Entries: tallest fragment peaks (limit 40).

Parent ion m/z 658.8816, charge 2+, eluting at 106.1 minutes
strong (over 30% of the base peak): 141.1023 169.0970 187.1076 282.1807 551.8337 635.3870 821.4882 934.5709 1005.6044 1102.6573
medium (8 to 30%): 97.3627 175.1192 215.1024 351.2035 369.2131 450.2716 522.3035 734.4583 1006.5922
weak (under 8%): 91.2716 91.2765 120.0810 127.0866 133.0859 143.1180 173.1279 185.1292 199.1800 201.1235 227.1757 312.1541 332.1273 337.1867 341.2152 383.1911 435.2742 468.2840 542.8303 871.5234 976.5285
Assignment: DVPALSVISFLR 99%
Formula: C61H101N15O17
Matched intensity: 89%
Backbone bonds with an ion: 9 of 11
Organism: Paracoccus denitrificans
Precursor neutral mass: 1315.749 Da
Order taken from the database: D1-V2, F10-L11
Annotated peaks: 169.0970 PA internal, 821.4882 y_7, 934.5709 y_8, 551.8337 y_10^2+, 187.1076 a_2, 635.3870 y_5, 1102.6573 y_10, 1005.6044 y_9, 141.1023 PA-CO internal, 282.1807 PAL internal, 522.3035 y_4, 734.4583 y_6, 369.2131 PALS internal, 215.1024 b_2, 175.1192 y_1, 468.2840 PALSV internal, 435.2742 y_3, 201.1235 LS internal, 312.1541 b_3, 383.1911 b_4, 542.8303 y_10-H2O^2+, 120.0810 immonium F, 173.1279 LS-CO internal, 185.1292 AL internal

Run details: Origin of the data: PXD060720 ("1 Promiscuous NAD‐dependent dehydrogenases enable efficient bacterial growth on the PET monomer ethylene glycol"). Species: Paracoccus denitrificans SD1. Experimental condition: material: cells. Protease: trypsin. Spectra from Orbitrap Exploris 480, fragmentation method HCD.